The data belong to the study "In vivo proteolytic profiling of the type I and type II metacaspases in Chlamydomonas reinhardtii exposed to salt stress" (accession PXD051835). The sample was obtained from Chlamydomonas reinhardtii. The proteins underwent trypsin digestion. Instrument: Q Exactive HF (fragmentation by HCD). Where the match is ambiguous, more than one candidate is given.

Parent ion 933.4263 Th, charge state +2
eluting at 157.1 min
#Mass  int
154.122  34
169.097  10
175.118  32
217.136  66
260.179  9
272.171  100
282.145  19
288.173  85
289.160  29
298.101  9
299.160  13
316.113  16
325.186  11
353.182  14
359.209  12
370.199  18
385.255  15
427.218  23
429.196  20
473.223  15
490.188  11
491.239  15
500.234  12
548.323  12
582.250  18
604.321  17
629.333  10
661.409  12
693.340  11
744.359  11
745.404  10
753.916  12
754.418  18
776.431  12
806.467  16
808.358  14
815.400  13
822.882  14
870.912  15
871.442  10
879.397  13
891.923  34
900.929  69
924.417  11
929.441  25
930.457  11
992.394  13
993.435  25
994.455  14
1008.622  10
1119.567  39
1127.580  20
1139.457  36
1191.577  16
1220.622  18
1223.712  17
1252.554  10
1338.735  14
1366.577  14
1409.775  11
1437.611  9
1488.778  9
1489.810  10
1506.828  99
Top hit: (+42.01)-ASDLANIFNDEEAGSDR
Estimated probability: 0.90
Mods: acetylation on the N-terminus; Chemical formula: C76H116N22O33; Neutral mass: 1864.838 Da; Order not fixed by the main ion series: A1-D3, N9-D16
What each peak is: {"175.118": "y1", "298.101": "b3-H2O", "316.113": "b3", "429.196": "b4", "500.234": "b5", "992.394": "y9", "1139.457": "y10", "1252.554": "y11", "1366.577": "y12", "1437.611": "y13"}